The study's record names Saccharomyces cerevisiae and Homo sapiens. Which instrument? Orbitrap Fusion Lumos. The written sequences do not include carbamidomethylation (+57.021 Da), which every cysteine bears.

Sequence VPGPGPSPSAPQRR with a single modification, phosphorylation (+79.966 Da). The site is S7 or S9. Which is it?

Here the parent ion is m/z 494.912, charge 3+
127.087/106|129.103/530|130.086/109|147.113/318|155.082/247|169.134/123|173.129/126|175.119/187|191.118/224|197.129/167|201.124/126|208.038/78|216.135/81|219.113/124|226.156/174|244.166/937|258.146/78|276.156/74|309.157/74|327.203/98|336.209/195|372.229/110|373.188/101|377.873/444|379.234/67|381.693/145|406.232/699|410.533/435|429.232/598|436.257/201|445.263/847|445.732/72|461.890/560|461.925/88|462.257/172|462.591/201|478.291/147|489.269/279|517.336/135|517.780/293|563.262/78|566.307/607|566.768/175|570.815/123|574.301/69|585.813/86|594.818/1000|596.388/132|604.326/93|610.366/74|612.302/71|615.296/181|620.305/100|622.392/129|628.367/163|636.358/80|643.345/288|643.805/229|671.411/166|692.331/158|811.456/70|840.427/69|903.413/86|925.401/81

The position is S7, as in VPGPGPS[+79.9663]PSAPQRR. y7^2+ at 406.232 and y7 at 811.456 can be explained by S7 but not by S9.

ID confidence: 99%
Explained peaks:
| m/z | ion |
|---|---|
| 175.119 | y1 |
| 811.456 | y7 |
| 406.232 | y7^2+ |
| 566.768 | y10^2+ |
| 615.296 | y11^2+ |
| 410.533 | y11^3+ |
| 643.805 | y12^2+ |
| 692.331 | y13^2+ |
| 461.890 | y13^3+ |
| 197.129 | b2 |
| 489.269 | y9-98^2+ |
| 517.780 | y10-98^2+ |
| 566.307 | y11-98^2+ |
| 594.818 | y12-98^2+ |
| 643.345 | y13-98^2+ |
| 574.301 | b7-98 |
| 169.134 | a2 |
| 226.156 | a3 |
| 462.257 | precursor-98^3+ |
| 309.157 | int PGPG |
| 462.591 | precursor-98^3+ iso1 |